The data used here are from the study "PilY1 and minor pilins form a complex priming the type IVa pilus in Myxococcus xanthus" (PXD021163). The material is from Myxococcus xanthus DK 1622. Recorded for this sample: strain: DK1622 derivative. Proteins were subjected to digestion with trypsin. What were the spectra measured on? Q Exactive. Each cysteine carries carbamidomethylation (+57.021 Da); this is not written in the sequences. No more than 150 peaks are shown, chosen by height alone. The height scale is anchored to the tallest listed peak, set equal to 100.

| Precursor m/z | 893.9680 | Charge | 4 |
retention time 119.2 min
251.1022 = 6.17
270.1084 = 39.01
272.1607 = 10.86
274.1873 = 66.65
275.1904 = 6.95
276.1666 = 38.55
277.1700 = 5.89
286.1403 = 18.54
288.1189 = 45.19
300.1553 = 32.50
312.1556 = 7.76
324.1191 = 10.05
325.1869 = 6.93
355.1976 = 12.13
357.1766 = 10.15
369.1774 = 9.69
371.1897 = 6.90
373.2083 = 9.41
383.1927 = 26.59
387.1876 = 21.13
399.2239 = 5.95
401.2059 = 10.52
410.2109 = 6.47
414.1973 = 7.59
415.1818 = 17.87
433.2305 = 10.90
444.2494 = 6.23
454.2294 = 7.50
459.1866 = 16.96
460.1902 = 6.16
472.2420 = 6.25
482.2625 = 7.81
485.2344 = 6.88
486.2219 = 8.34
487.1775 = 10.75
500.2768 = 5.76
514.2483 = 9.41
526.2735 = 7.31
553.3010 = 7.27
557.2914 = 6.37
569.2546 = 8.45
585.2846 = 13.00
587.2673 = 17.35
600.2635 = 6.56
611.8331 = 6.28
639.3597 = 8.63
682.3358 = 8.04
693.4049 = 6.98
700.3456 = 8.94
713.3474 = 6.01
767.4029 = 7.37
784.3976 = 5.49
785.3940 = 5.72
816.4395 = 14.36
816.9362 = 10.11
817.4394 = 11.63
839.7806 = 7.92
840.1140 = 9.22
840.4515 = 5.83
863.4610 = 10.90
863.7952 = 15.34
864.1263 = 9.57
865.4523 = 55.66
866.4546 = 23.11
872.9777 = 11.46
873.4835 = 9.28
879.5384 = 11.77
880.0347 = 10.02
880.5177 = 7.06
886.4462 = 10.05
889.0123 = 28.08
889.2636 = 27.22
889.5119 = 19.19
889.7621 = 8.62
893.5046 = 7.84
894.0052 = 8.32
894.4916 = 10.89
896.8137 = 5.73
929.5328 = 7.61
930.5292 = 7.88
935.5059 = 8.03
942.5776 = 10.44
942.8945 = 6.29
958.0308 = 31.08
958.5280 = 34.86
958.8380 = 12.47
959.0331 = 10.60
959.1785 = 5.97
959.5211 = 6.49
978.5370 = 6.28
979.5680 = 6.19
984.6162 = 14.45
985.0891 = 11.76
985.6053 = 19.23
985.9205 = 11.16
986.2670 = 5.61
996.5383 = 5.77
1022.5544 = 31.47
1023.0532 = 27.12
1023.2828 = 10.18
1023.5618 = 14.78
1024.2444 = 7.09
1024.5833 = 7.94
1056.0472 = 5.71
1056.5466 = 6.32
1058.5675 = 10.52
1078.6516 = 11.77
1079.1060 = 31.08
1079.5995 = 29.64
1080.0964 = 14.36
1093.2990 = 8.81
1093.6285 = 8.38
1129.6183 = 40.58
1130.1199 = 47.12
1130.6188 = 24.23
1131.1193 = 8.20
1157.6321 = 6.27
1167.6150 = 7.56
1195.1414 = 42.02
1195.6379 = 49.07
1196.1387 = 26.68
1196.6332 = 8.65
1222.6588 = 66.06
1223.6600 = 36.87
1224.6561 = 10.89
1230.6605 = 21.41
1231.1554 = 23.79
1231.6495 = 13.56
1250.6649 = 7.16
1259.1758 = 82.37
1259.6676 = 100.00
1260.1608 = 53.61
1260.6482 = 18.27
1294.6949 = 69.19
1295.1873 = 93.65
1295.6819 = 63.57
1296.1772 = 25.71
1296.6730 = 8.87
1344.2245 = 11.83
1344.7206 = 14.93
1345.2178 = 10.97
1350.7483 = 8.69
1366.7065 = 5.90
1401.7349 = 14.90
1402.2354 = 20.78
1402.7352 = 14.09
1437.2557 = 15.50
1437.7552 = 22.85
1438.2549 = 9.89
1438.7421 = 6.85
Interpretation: AESLADIADVAGAMTLEGLLGSHKPFIPEIHDVR
Certainty: 99%
Modifications: none | Elemental formula: C158H254N42O50S | Theoretical neutral mass: 3571.8345 Da | Bond coverage: 23 of 33 | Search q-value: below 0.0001 | Protein match: Histidine ammonia-lyase (hutH, Q1D6R1) | Protein positions: 214-247 | Taxon: Myxococcus xanthus | Precursor neutral mass: 3571.843 Da | Stretches of unproven order: A1-S3, T15-L16, G18-L19, G21-H23, P25-F26, P28-E29, H31-D32, V33-R34
Peak labels: 270.1084 -> b3-H2O | 272.1607 -> internal-SLA | 274.1873 -> y2 | 275.1904 -> y2 M+1 | 286.1403 -> internal-ADV | 288.1189 -> b3 | 300.1553 -> internal-LAD | 357.1766 -> internal-ADVA | 371.1897 -> internal-ADIA | 373.2083 -> a4 | 383.1927 -> b4-H2O | 387.1876 -> internal-SLAD | 399.2239 -> internal-IADV | 401.2059 -> b4 | 415.1818 -> internal-DIAD | 433.2305 -> y7++ | 454.2294 -> b5-H2O | 472.2420 -> b5 | 526.2735 -> y4 | 569.2546 -> b6-H2O | 587.2673 -> b6 | 611.8331 -> y10++ | 639.3597 -> y5 | 682.3358 -> b7-H2O | 700.3456 -> b7 | 784.3976 -> b24+++ | 816.4395 -> y14++ | 816.9362 -> y14++ M+1 | 817.4394 -> y14++ M+2 | 839.7806 -> y23+++ | 840.1140 -> y23+++ M+1 | 840.4515 -> y23+++ M+2 | 863.4610 -> y24+++ | 863.7952 -> y24+++ M+1 | 864.1263 -> y24+++ M+2 | 865.4523 -> y7 | 866.4546 -> y7 M+1 | 872.9777 -> y15++ | 873.4835 -> y15++ M+1 | 958.0308 -> y17++ | 958.5280 -> y17++ M+1 | 959.0331 -> y17++ M+2 | 978.5370 -> y8 | 1022.5544 -> y18++ | 1023.0532 -> y18++ M+1 | 1023.5618 -> y18++ M+2 | 1129.6183 -> y20++ | 1130.1199 -> y20++ M+1 | 1130.6188 -> y20++ M+2 | 1131.1193 -> y20++ M+3 | 1195.1414 -> y21++ | 1195.6379 -> y21++ M+1 | 1196.1387 -> y21++ M+2 | 1196.6332 -> y21++ M+3 | 1222.6588 -> y10 | 1223.6600 -> y10 M+1 | 1224.6561 -> y10 M+2 | 1230.6605 -> y22++ | 1231.1554 -> y22++ M+1 | 1231.6495 -> y22++ M+2 | 1250.6649 -> y23-NH3++ | 1259.1758 -> y23++ | 1259.6676 -> y23++ M+1 | 1260.1608 -> y23++ M+2 | 1294.6949 -> y24++ | 1295.1873 -> y24++ M+1 | 1295.6819 -> y24++ M+2 | 1296.1772 -> y24++ M+3 | 1344.2245 -> y25++ | 1344.7206 -> y25++ M+1 | 1345.2178 -> y25++ M+2 | 1350.7483 -> y11 | 1401.7349 -> y26++ | 1402.2354 -> y26++ M+1 | 1402.7352 -> y26++ M+2 | 1437.2557 -> y27++ | 1437.7552 -> y27++ M+1 | 1438.2549 -> y27++ M+2